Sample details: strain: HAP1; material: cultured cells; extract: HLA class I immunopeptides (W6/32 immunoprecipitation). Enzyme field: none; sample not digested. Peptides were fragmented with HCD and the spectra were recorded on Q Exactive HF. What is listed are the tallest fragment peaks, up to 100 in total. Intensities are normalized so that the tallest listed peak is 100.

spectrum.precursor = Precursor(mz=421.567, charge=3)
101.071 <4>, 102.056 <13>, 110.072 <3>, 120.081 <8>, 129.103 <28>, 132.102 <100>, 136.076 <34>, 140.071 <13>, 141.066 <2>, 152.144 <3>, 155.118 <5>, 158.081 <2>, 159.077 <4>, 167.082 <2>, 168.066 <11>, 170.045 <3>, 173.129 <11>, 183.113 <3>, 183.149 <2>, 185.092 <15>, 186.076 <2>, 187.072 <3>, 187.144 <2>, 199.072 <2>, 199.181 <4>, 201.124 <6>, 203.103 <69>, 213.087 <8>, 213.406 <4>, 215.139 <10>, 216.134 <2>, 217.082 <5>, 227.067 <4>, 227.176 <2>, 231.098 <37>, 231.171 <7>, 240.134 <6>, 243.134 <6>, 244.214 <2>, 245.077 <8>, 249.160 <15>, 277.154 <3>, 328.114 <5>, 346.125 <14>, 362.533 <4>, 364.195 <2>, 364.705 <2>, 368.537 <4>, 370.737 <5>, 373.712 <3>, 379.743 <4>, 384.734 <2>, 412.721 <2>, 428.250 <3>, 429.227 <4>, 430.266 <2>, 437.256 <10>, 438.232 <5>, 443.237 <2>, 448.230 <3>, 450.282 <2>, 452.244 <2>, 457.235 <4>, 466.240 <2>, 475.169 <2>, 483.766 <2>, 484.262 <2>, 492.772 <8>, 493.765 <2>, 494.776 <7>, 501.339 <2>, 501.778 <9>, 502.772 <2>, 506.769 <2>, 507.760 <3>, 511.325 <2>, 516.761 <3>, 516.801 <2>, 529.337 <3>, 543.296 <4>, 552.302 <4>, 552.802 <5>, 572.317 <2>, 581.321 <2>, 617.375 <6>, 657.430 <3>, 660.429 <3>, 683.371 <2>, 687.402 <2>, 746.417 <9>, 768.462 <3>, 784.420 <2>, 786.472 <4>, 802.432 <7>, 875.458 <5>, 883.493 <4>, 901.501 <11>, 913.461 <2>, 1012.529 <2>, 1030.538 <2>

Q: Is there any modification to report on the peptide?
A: Nope.

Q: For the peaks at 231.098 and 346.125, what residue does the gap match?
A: They sit 115.027 apart, and that matches aspartate (D) (residue mass 115.027).

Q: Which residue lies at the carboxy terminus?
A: That is leucine or isoleucine (L/I).

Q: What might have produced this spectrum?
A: TEDEKSKLTVL
Chance of being right: 99%

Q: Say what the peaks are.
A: 132.102: y1, 203.103: a2, 231.098: b2, 346.125: b3, 102.056: immonium E, 213.087: b2-H2O, 231.171: y2, 328.114: b3-H2O, 457.235: b8-H2O^2, 507.760: b9-H2O^2, 660.429: y6, 516.761: b9^2, 466.240: b8^2, 475.169: b4, 581.321: y10^2, 450.282: y8-H2O^2, 913.461: b8-H2O, 572.317: y10-H2O^2, 430.266: int(SKLT), 516.801: y9^2

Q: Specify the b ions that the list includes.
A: b2, b3, b4, b8 and b9.